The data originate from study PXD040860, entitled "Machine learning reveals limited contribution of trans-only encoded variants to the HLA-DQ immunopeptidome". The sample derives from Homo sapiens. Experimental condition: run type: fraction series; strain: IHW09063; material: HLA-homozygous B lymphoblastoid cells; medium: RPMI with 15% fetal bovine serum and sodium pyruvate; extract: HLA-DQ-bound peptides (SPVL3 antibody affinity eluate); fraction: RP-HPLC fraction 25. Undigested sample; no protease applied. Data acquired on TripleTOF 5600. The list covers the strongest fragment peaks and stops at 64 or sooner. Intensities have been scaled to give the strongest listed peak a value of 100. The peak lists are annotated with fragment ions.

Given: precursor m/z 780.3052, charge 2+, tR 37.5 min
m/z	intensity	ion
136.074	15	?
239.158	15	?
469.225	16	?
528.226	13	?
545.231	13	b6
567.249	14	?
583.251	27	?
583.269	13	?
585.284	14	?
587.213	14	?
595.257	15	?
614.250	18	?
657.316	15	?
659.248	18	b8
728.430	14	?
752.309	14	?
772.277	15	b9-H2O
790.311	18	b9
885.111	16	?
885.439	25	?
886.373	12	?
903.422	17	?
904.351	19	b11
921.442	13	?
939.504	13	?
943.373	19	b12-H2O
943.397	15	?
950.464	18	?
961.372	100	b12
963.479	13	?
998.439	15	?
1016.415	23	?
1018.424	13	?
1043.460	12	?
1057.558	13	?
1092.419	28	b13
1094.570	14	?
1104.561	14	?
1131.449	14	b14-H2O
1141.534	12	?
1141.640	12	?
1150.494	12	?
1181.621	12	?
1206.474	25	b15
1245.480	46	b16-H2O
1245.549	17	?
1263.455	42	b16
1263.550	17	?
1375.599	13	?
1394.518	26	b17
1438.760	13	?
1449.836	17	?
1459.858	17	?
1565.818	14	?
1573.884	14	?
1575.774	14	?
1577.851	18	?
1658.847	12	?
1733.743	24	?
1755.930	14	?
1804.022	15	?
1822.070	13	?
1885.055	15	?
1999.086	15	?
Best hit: PGMGAMGGMGGGMGGGMF (99%)
Modifications: none; Calculated mass: 1558.5859 Da; Mass error: +6.4 ppm; Cleavages seen: 9 of 17; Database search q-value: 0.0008; Taxon: Homo sapiens; Measured neutral mass: 1558.596 Da; Order taken from the database: P1-M6